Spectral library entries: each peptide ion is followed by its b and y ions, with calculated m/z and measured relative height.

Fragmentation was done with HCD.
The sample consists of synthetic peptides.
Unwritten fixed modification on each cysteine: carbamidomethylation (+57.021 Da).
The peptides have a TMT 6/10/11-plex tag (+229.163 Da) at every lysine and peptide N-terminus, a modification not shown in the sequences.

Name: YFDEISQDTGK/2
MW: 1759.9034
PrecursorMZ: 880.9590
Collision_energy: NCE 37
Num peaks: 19
376.2757 59 y1+
393.2336 57 b1+
433.2972 30 y2+
534.3448 91 y3+
540.3019 20 b2+
649.3718 28 y4+
655.3289 100 b3+
777.4304 13 y5+
784.3715 78 b4+
864.4624 48 y6+
897.4556 30 b5+
977.5465 15 y7+
984.4876 18 b6+
1106.5891 30 y8+
1112.5461 9 b7+
1221.6160 13 y9+
1227.5731 39 b8+
1328.6207 6 b9+
1368.6844 18 y10+

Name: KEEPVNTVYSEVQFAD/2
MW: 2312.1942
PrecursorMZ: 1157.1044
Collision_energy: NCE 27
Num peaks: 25
205.0819 3 y2+
352.1503 5 y3+
480.2089 12 y4+
579.2773 3 y5+
587.4281 3 b1+
678.4004 29 b8++
716.4707 4 b2+
759.9321 27 b9++
795.3519 2 y7+
803.4481 15 b10++
845.5133 14 b3+
867.9694 74 b11++
917.5035 74 b12++
958.4153 3 y8+
981.5328 100 b13++
1055.0670 42 b14++
1090.5856 30 b15++
1155.6774 4 b6+
1256.7251 5 b7+
1355.7935 12 b8+
1468.6954 1 y13+
1518.8568 7 b9+
1605.8888 2 b10+
1734.9314 3 b11+
1833.9999 4 b12+

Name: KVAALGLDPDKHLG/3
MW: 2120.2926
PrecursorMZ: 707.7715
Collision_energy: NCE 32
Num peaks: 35
189.1234 2 y2+
294.2177 6 b1++
326.1823 10 y3+
342.2237 10 y4++
343.7519 7 b2++
379.2704 23 b3++
399.7372 2 y5++
414.7890 37 b4++
448.2636 75 y6++
471.3311 30 b5++
499.8418 38 b6++
505.7770 7 y7++
556.3838 17 b7++
562.3191 3 y8++
587.4281 7 b1+
590.8298 4 y9++
613.8973 100 b8++
647.3718 2 y10++
683.4402 25 y4+
719.9371 11 b10++
757.5336 4 b3+
798.4671 3 y5+
828.5707 6 b4+
895.5199 35 y6+
898.5661 3 b11++
941.6548 4 b5+
998.6763 5 b6+
1010.5468 6 y7+
1111.7604 2 b7+
1123.6309 2 y8+
1180.6523 5 y9+
1226.7872 20 b8+
1293.7365 1 y10+
1364.7736 1 y11+
1438.8669 2 b10+

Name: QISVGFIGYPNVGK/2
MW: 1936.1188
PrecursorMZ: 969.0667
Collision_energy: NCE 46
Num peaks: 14
358.2288 100 b1+
376.2757 30 y1+
433.2972 24 y2+
471.3128 39 b2+
532.3656 9 y3+
558.3448 45 b3+
646.4086 5 y4+
657.4133 15 b4+
714.4348 33 b5+
743.4613 20 y5+
861.5032 13 b6+
906.5247 2 y6+
974.5872 4 b7+
1031.6086 5 b8+

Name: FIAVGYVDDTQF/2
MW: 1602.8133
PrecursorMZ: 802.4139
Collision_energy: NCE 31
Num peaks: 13
166.0863 6 y1+
294.1448 18 y2+
377.2386 13 b1+
395.1925 3 y3+
490.3227 21 b2+
561.3598 45 b3+
660.4282 62 b4+
717.4497 82 b5+
880.5130 100 b6+
979.5814 46 b7+
1094.6084 20 b8+
1209.6353 30 b9+
1310.6830 12 b10+

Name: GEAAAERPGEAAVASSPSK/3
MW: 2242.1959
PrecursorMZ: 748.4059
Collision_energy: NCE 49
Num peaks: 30
280.6839 3 y3++
287.1917 23 b1+
376.2757 37 y1+
403.2345 14 y6++
416.2343 63 b2+
457.7483 6 b7++
463.3078 21 y2+
487.2714 68 b3+
558.3085 100 b4+
560.3605 41 y3+
599.3067 11 b10++
629.3456 66 b5+
634.8253 5 b11++
647.3926 13 y4+
670.3438 9 b12++
719.8781 5 b13++
734.4246 8 y5+
755.3966 3 b14++
758.3882 46 b6+
798.9126 2 b15++
805.4617 10 y6+
904.5301 2 y7+
914.4893 4 b7+
975.5672 2 y8+
1068.5636 1 b9+
1197.6061 4 b10+
1268.6432 1 b11+
1329.7212 2 y12+
1339.6804 2 b12+
1438.7488 1 b13+

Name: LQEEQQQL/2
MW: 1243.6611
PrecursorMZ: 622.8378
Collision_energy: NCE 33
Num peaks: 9
132.1019 8 y1+
260.1605 17 y2+
343.2543 18 b1+
471.3128 47 b2+
600.3555 70 b3+
729.3980 100 b4+
857.4566 93 b5+
985.5152 49 b6+
1113.5737 5 b7+

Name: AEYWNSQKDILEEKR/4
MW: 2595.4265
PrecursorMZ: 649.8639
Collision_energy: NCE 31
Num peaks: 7
175.1190 22 y1+
266.6920 56 y2++
331.2133 22 y3++
508.8187 100 y6++
593.3132 11 b3+
790.9091 44 b9++
808.1122 11 b14+++

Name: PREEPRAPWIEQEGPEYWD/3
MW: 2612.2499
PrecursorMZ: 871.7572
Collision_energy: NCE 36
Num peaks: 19
320.1241 30 y2+
371.2083 10 b4++
483.1874 3 y3+
483.3241 6 b2+
497.7852 9 b6++
612.3667 12 b3+
674.8698 11 b9++
731.4119 18 b10++
741.4092 49 b4+
795.9331 54 b11++
838.4620 4 b5+
859.9624 23 b12++
924.4837 47 b13++
952.9944 67 b14++
994.5632 5 b6+
1001.5208 11 b15++
1065.6002 7 b7+
1066.0421 100 b16++
1147.5739 11 b17++

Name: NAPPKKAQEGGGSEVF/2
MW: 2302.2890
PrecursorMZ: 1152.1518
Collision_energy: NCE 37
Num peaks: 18
344.2131 92 b1+
415.2502 100 b2+
512.3030 19 b3+
761.9872 29 b8++
826.5085 48 b9++
855.0193 15 b10++
883.5300 16 b11++
896.5039 6 y13++
912.0408 18 b12++
945.0303 40 y14++
955.5568 18 b13++
966.6136 10 b5+
980.5488 6 y15++
1020.0781 99 b14++
1069.6123 28 b15++
1337.6898 7 y11+
1792.0005 8 y13+
1889.0533 11 y14+

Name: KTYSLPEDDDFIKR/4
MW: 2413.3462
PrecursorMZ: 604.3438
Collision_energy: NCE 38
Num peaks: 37
175.1190 26 y1+
266.6920 2 y2++
294.2177 8 b1++
323.2341 3 y3++
344.7415 10 b2++
396.7683 100 y4++
426.2732 17 b3++
454.2818 56 y5++
469.7892 49 b4++
511.7953 35 y6++
526.3312 40 b5++
532.3768 2 y2+
569.3087 11 y7++
574.8576 2 b6++
587.4281 4 b1+
633.8300 4 y8++
639.3789 10 b7++
645.4609 1 y3+
682.3564 27 y9++
688.4758 1 b2+
696.8924 15 b8++
738.8984 4 y10++
747.4188 7 b13+++
754.4059 41 b9++
782.4144 6 y11++
792.5293 2 y4+
811.9193 23 b10++
851.5391 2 b3+
863.9461 2 y12++
885.4536 1 b11++
907.5563 1 y5+
914.4700 3 y13++
938.5712 7 b4+
1022.5832 1 y6+
1051.6552 6 b5+
1266.6527 1 y8+
1363.7056 4 y9+

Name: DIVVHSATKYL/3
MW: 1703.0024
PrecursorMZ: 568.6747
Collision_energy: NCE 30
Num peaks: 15
345.1971 4 b1+
397.2421 58 b5++
440.7581 49 b6++
458.2812 14 b2+
476.2767 15 b7++
524.8030 26 y7++
526.8005 7 b8++
557.3496 39 b3+
574.3373 5 y8++
652.4232 15 y3+
656.4180 100 b4+
753.4708 35 y4+
793.4769 7 b5+
824.5079 30 y5+
911.5400 60 y6+

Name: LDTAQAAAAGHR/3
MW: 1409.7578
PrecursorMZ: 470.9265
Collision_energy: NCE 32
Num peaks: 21
175.1190 32 y1+
185.1033 1 y3++
220.6219 5 y4++
256.1404 5 y5++
291.6590 7 y6++
312.1779 3 y2+
327.1775 5 y7++
343.2543 4 b1+
369.1993 26 y3+
440.2365 42 y4+
458.2812 22 b2+
477.2492 2 y10++
511.2736 73 y5+
559.3289 77 b3+
582.3107 72 y6+
630.3660 100 b4+
653.3478 68 y7+
758.4246 60 b5+
781.4064 13 y8+
829.4617 21 b6+
900.4988 6 b7+